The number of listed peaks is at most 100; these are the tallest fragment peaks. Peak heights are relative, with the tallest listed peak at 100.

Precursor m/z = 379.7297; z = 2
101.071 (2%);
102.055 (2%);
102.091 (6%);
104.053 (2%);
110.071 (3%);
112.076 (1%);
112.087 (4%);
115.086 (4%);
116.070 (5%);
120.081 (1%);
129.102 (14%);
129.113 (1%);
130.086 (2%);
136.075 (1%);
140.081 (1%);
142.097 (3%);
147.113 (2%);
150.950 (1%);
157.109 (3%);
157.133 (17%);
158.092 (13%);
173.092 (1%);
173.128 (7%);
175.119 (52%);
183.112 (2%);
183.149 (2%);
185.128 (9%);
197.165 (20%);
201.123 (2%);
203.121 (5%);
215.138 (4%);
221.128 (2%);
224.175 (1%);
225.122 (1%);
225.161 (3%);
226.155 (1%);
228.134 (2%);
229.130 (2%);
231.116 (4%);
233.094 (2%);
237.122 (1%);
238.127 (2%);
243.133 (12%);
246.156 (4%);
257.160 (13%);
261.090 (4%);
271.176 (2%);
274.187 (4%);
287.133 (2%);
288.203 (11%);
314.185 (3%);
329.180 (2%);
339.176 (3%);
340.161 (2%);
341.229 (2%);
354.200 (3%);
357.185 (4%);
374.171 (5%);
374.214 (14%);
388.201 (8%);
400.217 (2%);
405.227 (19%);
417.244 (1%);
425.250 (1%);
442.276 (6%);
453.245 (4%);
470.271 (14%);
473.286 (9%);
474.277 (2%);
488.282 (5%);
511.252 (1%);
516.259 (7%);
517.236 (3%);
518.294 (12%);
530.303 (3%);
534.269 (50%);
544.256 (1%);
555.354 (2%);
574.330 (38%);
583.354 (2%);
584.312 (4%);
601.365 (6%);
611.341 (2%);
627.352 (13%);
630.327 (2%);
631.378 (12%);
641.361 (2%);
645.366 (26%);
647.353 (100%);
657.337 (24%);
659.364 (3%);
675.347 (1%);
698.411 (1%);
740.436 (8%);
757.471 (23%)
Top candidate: LATVQAR [0.99]
Elemental formula: C32H59N11O10
Monoisotopic mass: 757.4446 Da
Error: +0.3 ppm
Bond coverage: 6 of 6
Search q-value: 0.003
Assignments:
  101.071 Q immonium
  112.087 R-NH3 immonium
  129.113 R immonium
  157.109 y1-H2O+
  157.133 a2+
  158.092 y1-NH3+
  175.119 y1+
  185.128 b2+
  229.130 y2-NH3+
  246.156 y2+
  314.185 y6-H2O++
  329.180 int TVQ
  357.185 y3-NH3+
  374.214 y3+
  400.217 int ATVQ
  473.286 y4+
  574.330 y5+
  627.352 y6-H2O+
  645.366 y6+

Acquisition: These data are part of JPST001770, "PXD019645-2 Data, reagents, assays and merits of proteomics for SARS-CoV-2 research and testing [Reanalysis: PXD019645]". The study provides deep-scale proteomes of cell lines used in SARS-CoV-2 research (Calu-3, Caco-2, ACE2-transfected A549 and Vero E6) and follows proteome changes in Vero E6 cells on viral infection. It also builds spectral libraries for DIA and PRM assays of SARS-CoV-2 proteins. The digesting enzyme was trypsin. The spectra were recorded on Orbitrap Fusion Lumos.